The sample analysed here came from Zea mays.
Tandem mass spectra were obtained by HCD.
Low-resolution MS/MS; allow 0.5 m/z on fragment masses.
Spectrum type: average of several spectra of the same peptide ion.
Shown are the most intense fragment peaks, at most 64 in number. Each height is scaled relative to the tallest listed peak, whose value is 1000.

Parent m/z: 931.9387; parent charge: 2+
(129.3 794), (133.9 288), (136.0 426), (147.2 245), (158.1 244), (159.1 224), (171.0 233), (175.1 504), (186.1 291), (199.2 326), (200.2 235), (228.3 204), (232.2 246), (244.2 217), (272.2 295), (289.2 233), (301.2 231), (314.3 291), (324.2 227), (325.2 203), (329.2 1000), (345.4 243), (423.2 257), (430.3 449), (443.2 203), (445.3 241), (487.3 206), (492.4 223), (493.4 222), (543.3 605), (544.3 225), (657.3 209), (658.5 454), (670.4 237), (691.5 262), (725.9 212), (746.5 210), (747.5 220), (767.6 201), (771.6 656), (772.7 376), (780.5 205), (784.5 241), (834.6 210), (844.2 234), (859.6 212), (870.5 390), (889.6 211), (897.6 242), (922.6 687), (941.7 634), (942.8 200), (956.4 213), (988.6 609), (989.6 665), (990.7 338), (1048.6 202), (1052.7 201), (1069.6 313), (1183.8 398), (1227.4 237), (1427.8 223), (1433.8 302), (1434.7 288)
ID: GAC(cam)FDENQAVLDLTPGR
How sure: 99%
Also possible: none found
PTMs: carbamidomethylation on C3; Molecular formula: C78H123N23O28S; Monoisotopic mass: 1861.8629 Da; Bonds covered: 14 of 16
Peak annotations:
(129.3 794) b2, (133.9 288) unknown, (136.0 426) unknown, (147.2 245) unknown, (158.1 244) y1-NH3, (159.1 224) unknown, (171.0 233) unknown, (175.1 504) y1, (186.1 291) unknown, (199.2 326) unknown, (200.2 235) unknown, (228.3 204) unknown, (232.2 246) y2, (244.2 217) unknown, (272.2 295) unknown, (289.2 233) b3, (301.2 231) unknown, (314.3 291) unknown, (324.2 227) unknown, (325.2 203) unknown, (329.2 1000) y3, (345.4 243) unknown, (423.2 257) unknown, (430.3 449) y4, (443.2 203) unknown, (445.3 241) unknown, (487.3 206) unknown, (492.4 223) unknown, (493.4 222) unknown, (543.3 605) y5, (544.3 225) y5 isotope, (657.3 209) unknown, (658.5 454) y6, (670.4 237) unknown, (691.5 262) unknown, (725.9 212) unknown, (746.5 210) unknown, (747.5 220) unknown, (767.6 201) unknown, (771.6 656) y7, (772.7 376) y7 isotope, (780.5 205) unknown, (784.5 241) unknown, (834.6 210) unknown, (844.2 234) unknown, (859.6 212) unknown, (870.5 390) y8, (889.6 211) unknown, (897.6 242) unknown, (922.6 687) unknown, (941.7 634) y9, (942.8 200) y9 isotope, (956.4 213) unknown, (988.6 609) unknown, (989.6 665) unknown, (990.7 338) unknown, (1048.6 202) unknown, (1052.7 201) y10-NH3, (1069.6 313) y10, (1183.8 398) y11, (1227.4 237) unknown, (1427.8 223) y13, (1433.8 302) b13, (1434.7 288) b13 isotope